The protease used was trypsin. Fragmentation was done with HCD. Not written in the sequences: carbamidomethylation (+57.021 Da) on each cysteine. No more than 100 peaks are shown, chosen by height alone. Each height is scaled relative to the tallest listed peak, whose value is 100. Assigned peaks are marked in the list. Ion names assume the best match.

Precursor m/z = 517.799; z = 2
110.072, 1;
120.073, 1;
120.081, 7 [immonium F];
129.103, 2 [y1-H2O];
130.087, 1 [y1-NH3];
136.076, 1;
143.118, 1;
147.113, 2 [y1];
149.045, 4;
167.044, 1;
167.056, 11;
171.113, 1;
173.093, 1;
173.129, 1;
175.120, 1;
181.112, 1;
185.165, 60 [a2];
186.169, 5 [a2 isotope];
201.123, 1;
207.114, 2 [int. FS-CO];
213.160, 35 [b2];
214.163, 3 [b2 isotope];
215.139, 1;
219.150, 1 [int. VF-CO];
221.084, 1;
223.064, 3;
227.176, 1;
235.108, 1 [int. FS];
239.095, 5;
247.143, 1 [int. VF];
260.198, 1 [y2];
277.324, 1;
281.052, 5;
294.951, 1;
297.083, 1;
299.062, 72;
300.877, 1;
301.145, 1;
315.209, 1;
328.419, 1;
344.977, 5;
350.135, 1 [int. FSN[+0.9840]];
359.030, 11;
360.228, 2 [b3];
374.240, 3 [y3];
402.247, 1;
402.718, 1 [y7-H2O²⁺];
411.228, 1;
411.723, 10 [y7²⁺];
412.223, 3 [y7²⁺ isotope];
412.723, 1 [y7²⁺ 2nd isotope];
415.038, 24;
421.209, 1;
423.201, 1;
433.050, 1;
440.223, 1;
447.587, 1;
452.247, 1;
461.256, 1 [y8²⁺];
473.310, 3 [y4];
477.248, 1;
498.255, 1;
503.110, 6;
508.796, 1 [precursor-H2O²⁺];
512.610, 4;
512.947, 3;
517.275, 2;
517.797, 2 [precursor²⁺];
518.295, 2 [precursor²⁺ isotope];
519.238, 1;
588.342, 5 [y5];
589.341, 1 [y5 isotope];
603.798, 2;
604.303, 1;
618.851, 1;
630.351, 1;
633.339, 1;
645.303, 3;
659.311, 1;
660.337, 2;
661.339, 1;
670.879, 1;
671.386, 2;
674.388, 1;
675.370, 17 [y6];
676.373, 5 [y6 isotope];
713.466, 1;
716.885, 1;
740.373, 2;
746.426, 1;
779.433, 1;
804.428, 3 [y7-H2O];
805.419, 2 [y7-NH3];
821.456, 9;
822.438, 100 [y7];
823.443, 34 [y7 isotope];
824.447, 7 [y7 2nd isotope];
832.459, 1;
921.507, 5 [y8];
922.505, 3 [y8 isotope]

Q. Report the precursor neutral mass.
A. 1033.583 Da, i.e. (m/z − 1.00728) × 2.

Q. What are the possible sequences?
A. LVFSN[+0.9840]VNLK - 99%